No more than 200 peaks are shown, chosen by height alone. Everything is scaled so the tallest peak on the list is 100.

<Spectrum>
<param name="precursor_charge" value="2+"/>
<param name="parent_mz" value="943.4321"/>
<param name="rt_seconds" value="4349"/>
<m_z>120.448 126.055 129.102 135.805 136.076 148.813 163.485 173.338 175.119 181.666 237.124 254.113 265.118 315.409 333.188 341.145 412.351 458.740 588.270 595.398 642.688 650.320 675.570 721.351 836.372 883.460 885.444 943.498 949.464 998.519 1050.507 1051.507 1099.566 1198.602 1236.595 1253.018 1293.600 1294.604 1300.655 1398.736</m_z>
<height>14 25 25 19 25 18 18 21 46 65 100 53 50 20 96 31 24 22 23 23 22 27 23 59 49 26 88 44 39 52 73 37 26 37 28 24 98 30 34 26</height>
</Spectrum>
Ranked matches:
#1 TYEAQGWTIDATTDGTR - very high
Modified residues: none; Monoisotopic mass: 1884.8490 Da; Precursor mass error: +0.4 ppm; Taxon: Mycobacterium tuberculosis; Measured neutral mass: 1884.850 Da
Peak labels:
* 136.076 = Imm-Y
* 175.119 = y1
* 237.124 = a2
* 265.118 = b2
* 333.188 = y3
* 650.320 = y6
* 721.351 = y7
* 836.372 = b7
* 949.464 = y9
* 1050.507 = b9
* 1051.507 = b9 M+1
* 1236.595 = y11
* 1293.600 = y12
* 1294.604 = y12 M+1

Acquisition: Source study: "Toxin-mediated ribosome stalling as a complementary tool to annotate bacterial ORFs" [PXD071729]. Species sampled: Mycobacterium tuberculosis H37Rv. Digest: trypsin. Recorded on Orbitrap Eclipse.